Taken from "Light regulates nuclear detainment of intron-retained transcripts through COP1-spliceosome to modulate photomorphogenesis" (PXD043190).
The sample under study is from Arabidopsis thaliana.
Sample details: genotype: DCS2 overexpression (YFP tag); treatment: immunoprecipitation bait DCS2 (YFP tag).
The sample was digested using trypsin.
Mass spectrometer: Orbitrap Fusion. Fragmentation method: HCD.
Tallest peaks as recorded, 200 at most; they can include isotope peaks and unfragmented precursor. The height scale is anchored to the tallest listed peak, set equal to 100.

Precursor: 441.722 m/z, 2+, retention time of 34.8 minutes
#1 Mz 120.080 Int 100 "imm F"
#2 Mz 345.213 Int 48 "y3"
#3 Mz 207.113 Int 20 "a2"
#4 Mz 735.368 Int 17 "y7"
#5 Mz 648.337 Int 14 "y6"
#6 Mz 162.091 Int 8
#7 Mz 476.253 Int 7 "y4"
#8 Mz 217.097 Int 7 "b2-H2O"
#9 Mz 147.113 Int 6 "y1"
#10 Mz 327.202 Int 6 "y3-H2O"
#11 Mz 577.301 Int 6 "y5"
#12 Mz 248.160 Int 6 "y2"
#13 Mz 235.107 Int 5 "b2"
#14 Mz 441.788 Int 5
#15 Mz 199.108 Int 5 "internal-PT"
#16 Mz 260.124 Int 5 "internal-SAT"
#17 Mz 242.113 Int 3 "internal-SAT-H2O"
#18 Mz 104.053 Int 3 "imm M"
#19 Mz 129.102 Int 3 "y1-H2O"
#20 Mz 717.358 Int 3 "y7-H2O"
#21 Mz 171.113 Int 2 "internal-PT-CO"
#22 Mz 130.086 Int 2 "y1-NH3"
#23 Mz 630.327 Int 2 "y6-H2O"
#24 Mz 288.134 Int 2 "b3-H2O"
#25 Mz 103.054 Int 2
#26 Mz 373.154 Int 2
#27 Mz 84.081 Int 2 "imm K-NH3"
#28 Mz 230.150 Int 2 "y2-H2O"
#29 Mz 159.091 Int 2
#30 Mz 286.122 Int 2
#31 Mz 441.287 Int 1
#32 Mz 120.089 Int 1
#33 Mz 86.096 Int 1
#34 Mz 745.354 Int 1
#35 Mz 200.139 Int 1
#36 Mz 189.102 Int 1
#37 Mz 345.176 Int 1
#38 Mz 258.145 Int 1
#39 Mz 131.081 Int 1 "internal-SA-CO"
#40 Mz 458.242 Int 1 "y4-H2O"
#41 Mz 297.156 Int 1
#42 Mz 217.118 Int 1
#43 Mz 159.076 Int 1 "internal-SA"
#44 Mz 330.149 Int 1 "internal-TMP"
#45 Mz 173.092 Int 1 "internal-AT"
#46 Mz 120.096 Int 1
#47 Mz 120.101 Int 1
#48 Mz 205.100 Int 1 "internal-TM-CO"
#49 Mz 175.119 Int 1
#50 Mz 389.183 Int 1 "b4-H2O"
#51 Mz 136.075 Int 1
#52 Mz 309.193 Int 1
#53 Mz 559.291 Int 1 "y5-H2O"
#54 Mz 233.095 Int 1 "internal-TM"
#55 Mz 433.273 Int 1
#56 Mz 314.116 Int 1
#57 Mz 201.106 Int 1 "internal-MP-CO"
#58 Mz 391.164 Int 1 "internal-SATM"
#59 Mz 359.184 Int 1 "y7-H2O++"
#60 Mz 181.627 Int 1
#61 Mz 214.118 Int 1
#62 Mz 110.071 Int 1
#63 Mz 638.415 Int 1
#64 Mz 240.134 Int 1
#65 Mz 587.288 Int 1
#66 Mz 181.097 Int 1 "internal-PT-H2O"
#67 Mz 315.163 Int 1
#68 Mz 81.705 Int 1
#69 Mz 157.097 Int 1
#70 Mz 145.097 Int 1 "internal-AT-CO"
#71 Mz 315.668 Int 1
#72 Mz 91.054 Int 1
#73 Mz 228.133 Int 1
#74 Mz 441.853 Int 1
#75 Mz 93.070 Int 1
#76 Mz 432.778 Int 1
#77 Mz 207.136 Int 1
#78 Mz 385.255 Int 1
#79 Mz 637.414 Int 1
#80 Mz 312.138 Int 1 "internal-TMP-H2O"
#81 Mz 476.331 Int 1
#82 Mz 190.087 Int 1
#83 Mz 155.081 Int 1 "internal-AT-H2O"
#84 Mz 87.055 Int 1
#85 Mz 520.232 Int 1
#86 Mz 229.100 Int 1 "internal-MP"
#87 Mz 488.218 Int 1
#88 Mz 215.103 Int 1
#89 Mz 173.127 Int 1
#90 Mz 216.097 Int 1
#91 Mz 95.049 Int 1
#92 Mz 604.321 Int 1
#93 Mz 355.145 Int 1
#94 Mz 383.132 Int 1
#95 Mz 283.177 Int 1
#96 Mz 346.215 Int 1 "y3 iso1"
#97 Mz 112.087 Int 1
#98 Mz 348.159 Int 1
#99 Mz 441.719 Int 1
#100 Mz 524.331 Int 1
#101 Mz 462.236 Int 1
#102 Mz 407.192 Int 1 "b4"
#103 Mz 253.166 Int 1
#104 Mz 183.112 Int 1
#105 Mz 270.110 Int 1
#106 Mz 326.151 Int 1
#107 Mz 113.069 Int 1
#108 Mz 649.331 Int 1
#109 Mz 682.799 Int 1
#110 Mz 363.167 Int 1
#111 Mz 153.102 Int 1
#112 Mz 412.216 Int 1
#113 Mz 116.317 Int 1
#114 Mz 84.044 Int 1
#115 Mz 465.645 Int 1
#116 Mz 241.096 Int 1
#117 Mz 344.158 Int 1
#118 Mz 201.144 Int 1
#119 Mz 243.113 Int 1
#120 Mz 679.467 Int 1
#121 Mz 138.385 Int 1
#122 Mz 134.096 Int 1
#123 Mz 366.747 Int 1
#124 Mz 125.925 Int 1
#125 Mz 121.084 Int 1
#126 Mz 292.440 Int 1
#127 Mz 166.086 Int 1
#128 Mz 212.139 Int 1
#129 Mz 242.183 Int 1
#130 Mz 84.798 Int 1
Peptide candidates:
- FSATMPTK | confident
PTMs: none; Chemical formula: C39H63N9O12S; Calculated mass: 881.4317 Da; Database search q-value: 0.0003; Neutral mass: 881.429 Da; Order not shown by the fragments: none